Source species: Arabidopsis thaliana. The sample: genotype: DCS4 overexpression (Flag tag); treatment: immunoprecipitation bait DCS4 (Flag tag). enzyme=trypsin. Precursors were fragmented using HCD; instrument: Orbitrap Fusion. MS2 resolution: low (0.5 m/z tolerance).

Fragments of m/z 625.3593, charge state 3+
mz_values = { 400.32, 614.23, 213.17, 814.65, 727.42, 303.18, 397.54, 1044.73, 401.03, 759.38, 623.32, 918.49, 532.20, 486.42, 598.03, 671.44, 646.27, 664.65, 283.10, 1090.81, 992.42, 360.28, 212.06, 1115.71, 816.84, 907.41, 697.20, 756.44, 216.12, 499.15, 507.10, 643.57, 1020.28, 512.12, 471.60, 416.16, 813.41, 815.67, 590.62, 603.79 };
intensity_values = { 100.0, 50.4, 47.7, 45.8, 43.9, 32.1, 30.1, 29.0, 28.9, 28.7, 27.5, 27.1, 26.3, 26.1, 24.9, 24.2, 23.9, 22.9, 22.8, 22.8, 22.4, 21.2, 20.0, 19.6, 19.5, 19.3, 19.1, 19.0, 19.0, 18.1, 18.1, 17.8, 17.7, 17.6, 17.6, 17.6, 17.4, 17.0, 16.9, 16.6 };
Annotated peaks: 400.32 y4+; 614.23 y6+; 213.17 b2+; 814.65 y8+; 727.42 y7+; 303.18 y3+; 1044.73 y10+; 759.38 b7+; 532.20 b5+; 646.27 b6+; 360.28 b3+; 1115.71 y11+; 813.41 b8-NH3+; 815.67 y8+ iso1
Best match: VIFATNIAETSLTIPGVK
Chance of being right: 0.99
Mods: none; Molecular formula: C86H144N20O26; Theoretical neutral mass: 1873.0561 Da; Bonds covered: 11 of 17; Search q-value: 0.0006; Neutral mass: 1873.056 Da; Residues the ladder does not order: V1-I2, A4-T5, E9-T10, T13-I14, G16-K18